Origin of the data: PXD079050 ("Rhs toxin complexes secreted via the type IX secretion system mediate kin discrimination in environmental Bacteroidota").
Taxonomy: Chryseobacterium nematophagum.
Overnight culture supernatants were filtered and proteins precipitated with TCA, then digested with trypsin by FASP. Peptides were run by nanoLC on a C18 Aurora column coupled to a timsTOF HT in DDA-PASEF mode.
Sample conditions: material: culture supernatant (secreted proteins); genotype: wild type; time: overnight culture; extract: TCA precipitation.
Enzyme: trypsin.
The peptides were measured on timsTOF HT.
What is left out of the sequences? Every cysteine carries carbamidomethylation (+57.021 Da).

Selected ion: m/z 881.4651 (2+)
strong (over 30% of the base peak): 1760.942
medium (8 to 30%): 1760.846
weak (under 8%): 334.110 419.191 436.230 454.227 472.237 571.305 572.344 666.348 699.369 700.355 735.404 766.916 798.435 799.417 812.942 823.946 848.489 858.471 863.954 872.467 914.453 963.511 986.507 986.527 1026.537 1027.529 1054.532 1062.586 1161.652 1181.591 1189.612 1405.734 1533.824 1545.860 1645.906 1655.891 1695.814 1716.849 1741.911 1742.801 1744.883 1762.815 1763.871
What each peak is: b4-H2O = 454.227; b4 = 472.237; y5 = 572.344; b6 = 700.355; y6 = 735.404; b7 = 799.417; y14 2+ = 823.946; y7 = 848.489; prec-H2O 2+ = 872.467; b8 = 914.453; y8 = 963.511; b9 = 1027.529; y9 = 1062.586; y10 = 1161.652; y12 = 1405.734; y13 = 1533.824
Candidate: DIKN[+0.9840]EVVDIYPTQVK - confident, 98%
Formula: C79H128N18O27 | Share of listed intensity explained: 25% | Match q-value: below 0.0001